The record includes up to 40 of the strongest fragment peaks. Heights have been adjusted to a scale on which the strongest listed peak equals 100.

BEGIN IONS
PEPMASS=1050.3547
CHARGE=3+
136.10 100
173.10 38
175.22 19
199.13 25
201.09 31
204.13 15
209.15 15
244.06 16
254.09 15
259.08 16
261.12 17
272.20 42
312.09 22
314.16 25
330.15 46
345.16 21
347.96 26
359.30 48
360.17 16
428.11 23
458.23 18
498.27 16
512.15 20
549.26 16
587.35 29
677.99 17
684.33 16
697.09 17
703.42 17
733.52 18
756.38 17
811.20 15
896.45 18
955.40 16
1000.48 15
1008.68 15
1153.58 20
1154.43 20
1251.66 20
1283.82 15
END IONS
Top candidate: unidentified

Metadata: Origin (species): Mus musculus. Instrument: Orbitrap Fusion Lumos. Fragment masses are of low resolution, good to about 0.5 m/z.